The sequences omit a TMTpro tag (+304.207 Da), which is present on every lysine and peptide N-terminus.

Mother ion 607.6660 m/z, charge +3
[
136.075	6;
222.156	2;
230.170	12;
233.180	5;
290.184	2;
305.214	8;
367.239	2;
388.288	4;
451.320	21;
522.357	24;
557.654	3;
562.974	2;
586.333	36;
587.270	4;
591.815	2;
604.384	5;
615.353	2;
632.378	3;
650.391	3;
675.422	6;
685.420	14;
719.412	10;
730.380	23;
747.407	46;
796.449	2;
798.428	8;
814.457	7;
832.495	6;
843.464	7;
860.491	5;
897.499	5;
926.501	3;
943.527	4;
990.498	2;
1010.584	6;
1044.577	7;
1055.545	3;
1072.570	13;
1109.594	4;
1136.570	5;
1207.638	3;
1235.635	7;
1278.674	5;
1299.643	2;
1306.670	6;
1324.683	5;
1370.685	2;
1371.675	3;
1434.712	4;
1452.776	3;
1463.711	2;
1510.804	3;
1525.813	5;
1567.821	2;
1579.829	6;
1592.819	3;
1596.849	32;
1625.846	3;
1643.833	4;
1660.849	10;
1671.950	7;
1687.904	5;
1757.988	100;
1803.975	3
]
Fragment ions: b4 = 747.41; p-CH4SO 3+ = 586.33; y2 = 522.36; y9 2+ = 730.38; y1 = 451.32; y3 = 685.42; b7-CH4SO = 1072.57; a4 = 719.41; cleaved tag = 305.21; y4 = 814.46; b8-CH4SO = 1235.64; b5-NH3 = 843.46; b9-CH4SO = 1306.67; a5 = 832.50; y6-CH4SO = 1010.58; Y immonium = 136.08; b5 = 860.49; a3 = 604.38; b7 = 1136.57; y5-CH4SO = 897.50; b6-CH4SO = 943.53; b3 = 632.38; y4-H2O = 796.45; b8 = 1299.64; b6-NH3 = 990.50; b3-NH3 = 615.35
Candidates, best first:
  GRNDLM(+15.99)EYAK - 99%
Calculated mass: 1819.9748 Da | Mass error: +0.8 ppm | Matched intensity: 49% | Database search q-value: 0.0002 | Protein match: Argininosuccinate synthase (Ass1, P16460) | Species: Mus musculus | Stretches of unproven order: R2-N3

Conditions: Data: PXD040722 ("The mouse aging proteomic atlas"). Species of origin: Mus musculus. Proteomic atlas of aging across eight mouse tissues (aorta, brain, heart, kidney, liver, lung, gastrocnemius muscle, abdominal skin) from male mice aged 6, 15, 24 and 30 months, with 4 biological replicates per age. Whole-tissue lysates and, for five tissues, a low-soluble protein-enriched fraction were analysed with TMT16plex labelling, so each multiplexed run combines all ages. Experimental condition: strain: C57BL/6J; genotype: wild type; mixed in run: ages 6, 15, 24 and 30 months. The proteins had been digested by trypsin. The experiment used Orbitrap Fusion Lumos as its mass spectrometer.